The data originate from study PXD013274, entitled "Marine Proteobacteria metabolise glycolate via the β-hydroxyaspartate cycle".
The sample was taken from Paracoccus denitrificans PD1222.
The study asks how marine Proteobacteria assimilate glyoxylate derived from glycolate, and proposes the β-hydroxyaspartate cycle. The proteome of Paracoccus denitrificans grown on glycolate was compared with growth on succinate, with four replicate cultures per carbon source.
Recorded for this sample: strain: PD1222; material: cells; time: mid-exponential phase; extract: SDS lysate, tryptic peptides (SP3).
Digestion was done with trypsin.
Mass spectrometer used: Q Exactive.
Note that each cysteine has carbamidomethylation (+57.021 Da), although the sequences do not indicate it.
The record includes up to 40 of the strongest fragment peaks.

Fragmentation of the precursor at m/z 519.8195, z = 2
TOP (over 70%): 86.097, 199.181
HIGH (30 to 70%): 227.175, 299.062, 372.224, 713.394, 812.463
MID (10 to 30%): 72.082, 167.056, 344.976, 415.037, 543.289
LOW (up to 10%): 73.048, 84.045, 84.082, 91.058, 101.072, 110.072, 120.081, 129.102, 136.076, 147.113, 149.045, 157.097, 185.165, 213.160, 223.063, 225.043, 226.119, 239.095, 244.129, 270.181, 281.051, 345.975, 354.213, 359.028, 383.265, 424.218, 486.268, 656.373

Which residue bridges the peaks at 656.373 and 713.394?
The separation is 57.021, consistent with glycine (G) at residue mass 57.021.

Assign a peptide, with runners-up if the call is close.
1. LIVGLGNPGAK - confident

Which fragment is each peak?
147.113 [y(1)]; 372.224 [y(4)]; 486.268 [y(5)]; 543.289 [y(6)]; 656.373 [y(7)]; 713.394 [y(8)]; 812.463 [y(9)]; 227.175 [b(2)]; 383.265 [b(4)]; 129.102 [y(1)-18]; 354.213 [y(4)-18]; 199.181 [a(2)]; 157.097 [int VG]; 185.165 [int IV-28]; 213.160 [int IV]; 226.119 [int PGA]; 270.181 [int IVG]; 72.082 [Imm-V]; 84.082 [Imm-K-17]; 86.097 [Imm-L/I]

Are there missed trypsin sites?
None present.

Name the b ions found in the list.
b2 and b4.

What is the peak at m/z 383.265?
Ion: b(4). m/z: 383.265. Corresponds to the first 4 residues (LIVG), charge 1+.

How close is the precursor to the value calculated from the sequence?
Against the calculated m/z of 519.8189, the error is +1.1 ppm.